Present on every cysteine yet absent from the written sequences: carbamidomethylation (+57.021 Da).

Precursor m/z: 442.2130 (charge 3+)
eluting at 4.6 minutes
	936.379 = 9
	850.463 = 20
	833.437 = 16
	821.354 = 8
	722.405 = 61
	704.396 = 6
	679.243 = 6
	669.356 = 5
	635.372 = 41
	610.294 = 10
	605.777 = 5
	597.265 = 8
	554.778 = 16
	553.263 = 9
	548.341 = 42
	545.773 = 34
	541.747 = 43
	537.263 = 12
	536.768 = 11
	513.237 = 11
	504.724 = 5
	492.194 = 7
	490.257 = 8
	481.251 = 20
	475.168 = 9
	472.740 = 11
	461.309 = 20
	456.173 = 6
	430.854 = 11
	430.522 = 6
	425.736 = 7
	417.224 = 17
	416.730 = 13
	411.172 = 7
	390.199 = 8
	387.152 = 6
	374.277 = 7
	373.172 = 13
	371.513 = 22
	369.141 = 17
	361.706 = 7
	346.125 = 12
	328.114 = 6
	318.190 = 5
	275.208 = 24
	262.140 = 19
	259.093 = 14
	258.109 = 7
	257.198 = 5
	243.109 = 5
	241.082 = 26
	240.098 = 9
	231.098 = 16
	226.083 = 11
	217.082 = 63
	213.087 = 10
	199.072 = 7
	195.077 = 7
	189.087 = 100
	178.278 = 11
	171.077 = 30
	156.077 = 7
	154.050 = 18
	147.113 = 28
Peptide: SEEEQSSSSVKK 99%
Modifications: none; Monoisotopic mass: 1323.6154 Da; Precursor mass error: +1.3 ppm; Explained intensity: 67%; From protein: Heterogeneous nuclear ribonucleoproteins C1/C2 (HNRNPC, P07910); Protein positions: 233-244; Observed mass: 1323.617 Da; Residues whose order the peaks leave open: S1-E2
Annotated peaks: 147.113 (y1) | 275.208 (y2) | 374.277 (y3) | 461.309 (y4) | 548.341 (y5) | 635.372 (y6) | 318.190 (y6(2+)) | 722.405 (y7) | 361.706 (y7(2+)) | 850.463 (y8) | 425.736 (y8(2+)) | 490.257 (y9(2+)) | 554.778 (y10(2+)) | 217.082 (b2) | 346.125 (b3) | 475.168 (b4) | 257.198 (y2-H2O) | 704.396 (y7-H2O) | 833.437 (y8-NH3) | 416.730 (y8-H2O(2+)) | 417.224 (y8-NH3(2+)) | 481.251 (y9-H2O(2+)) | 545.773 (y10-H2O(2+)) | 610.294 (y11-H2O(2+)) | 199.072 (b2-H2O) | 328.114 (b3-H2O) | 189.087 (a2) | 231.098 (internal EE-CO) | 240.098 (internal EQ-H2O) | 241.082 (internal EE-H2O) | 258.109 (internal EQ) | 259.093 (internal EE) | 369.141 (internal EEQ-H2O) | 387.152 (internal EEQ)

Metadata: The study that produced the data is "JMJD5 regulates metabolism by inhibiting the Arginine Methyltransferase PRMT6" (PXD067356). Organisms in this study: Homo sapiens and Mus musculus. Recorded for this sample: genotype: JMJD5 wild type. Enzyme: trypsin. Instrument: Orbitrap Fusion Lumos, HCD.